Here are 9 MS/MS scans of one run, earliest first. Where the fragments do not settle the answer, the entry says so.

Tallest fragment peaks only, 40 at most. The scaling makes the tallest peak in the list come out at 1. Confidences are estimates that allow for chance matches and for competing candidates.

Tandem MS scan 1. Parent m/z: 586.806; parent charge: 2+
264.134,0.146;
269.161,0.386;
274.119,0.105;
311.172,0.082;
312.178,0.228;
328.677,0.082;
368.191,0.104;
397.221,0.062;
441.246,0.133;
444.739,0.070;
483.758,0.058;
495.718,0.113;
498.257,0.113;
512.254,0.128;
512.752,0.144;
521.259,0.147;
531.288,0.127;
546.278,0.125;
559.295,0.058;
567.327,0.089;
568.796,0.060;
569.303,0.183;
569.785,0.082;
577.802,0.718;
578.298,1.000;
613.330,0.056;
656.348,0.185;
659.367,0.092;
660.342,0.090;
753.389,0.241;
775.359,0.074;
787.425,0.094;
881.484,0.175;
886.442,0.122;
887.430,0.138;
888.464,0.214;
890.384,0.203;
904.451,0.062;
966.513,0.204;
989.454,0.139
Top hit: unassigned
Observed mass: 1171.597 Da

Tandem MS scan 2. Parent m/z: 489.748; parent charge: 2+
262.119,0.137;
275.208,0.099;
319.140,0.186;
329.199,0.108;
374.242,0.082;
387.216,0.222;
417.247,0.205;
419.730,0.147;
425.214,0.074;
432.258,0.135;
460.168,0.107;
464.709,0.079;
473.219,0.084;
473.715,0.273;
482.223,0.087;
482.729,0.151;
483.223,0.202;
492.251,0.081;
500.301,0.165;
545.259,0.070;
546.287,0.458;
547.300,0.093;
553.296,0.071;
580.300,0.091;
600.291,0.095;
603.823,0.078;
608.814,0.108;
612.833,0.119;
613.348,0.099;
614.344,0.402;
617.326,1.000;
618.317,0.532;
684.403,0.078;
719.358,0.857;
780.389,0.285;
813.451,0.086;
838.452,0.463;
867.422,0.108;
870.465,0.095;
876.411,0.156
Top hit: FDVAELER
Probability correct: 70%
Observed mass: 977.481 Da
Fragment assignments: 617.326 (y5+), 546.287 (y4+), 417.247 (y3+), 600.291 (y5-NH3+)

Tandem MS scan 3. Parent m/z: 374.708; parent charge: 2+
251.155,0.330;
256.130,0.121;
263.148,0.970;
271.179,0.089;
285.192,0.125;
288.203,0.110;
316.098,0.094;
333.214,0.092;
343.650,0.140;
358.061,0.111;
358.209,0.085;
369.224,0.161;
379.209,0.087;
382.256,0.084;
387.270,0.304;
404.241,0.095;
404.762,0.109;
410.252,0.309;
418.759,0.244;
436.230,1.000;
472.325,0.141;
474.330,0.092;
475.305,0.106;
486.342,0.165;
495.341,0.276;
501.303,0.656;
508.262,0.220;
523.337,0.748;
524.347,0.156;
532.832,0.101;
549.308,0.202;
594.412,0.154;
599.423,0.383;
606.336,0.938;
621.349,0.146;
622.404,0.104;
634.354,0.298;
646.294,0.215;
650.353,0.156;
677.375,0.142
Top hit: AAGIGFGR
Probability correct: 95%
Observed mass: 747.401 Da
Order taken from the database: G3-I4, F6-R8
Fragment assignments: 436.230 (y4+), 606.336 (y6+), 677.375 (y7+), 379.209 (y3+)
Probable co-eluting peptide: RPGVLVPASVK (3+), giving 333.214 (y3+), 410.252 (b4+), 501.303 (y5+), 523.337 (b5+), 622.404 (b6+)

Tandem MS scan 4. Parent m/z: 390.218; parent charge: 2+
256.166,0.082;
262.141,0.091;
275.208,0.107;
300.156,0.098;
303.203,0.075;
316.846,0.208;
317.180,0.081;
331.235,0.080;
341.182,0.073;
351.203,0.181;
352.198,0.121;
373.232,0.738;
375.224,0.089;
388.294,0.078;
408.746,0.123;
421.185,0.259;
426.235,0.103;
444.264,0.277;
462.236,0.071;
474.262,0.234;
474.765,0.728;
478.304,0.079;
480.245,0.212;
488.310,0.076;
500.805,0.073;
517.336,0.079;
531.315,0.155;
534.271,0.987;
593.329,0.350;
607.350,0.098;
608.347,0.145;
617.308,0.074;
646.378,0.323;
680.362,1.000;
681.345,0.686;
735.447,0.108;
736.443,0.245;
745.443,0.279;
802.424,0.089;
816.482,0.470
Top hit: VSLEGFK
Probability correct: 90%
Observed mass: 778.421 Da
Order taken from the database: G5-K7
Fragment assignments: 680.362 (y6+), 593.329 (y5+), 480.245 (y4+), 351.203 (y3+), 462.236 (y4-H2O+)

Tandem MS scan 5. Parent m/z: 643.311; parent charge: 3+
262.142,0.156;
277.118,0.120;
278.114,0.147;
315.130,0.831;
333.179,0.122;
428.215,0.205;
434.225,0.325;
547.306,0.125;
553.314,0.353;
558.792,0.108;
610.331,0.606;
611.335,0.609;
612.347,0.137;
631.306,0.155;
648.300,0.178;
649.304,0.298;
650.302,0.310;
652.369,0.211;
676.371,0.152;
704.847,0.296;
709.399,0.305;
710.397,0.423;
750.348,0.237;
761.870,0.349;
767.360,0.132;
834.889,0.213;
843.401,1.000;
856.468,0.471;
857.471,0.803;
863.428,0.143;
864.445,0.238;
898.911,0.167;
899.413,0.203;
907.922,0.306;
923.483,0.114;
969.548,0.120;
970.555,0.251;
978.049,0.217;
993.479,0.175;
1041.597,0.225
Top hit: unassigned
Observed mass: 1926.911 Da

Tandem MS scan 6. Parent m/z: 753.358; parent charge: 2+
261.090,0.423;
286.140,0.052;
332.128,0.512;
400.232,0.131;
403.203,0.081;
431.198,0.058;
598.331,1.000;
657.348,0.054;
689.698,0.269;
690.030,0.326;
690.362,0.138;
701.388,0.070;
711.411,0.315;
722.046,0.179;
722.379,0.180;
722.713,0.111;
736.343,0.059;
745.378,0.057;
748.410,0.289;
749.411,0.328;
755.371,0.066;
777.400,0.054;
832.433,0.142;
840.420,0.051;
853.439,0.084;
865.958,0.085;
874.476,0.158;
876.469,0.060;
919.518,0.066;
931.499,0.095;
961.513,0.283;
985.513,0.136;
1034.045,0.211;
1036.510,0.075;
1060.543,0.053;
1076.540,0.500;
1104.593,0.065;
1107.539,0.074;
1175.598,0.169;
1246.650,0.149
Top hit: none found
Observed mass: 1504.701 Da

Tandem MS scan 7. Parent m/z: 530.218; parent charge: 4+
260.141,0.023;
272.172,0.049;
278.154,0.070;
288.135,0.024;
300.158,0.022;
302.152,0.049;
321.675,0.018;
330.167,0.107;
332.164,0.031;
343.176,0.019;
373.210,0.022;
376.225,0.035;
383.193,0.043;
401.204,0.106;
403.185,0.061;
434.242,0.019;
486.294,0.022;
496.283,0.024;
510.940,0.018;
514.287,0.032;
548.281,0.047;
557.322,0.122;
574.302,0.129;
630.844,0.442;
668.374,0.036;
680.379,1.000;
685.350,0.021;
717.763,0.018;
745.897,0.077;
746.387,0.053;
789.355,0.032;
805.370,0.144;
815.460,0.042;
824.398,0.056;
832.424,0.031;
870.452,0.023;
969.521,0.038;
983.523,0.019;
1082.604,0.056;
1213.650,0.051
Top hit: no confident match
Observed mass: 2116.843 Da

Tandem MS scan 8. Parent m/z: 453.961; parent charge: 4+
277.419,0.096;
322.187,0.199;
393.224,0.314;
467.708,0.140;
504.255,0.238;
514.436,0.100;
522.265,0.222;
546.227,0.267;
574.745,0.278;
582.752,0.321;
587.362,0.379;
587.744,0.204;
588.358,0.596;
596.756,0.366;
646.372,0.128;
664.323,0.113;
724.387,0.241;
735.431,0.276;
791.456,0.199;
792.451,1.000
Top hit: unknown
Observed mass: 1811.815 Da

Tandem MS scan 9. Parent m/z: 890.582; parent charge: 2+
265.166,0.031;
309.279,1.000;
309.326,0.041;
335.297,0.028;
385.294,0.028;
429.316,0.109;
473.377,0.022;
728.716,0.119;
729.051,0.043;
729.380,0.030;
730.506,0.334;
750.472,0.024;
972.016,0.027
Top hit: no confident match
Observed mass: 1779.149 Da

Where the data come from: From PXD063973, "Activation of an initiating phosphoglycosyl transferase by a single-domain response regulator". The sample was sourced from Myxococcus xanthus DK 1622. The sample: strain: DK1622 background; material: cells. Digested with trypsin. Peptides were fragmented with HCD and the spectra were recorded on Orbitrap Exploris 480.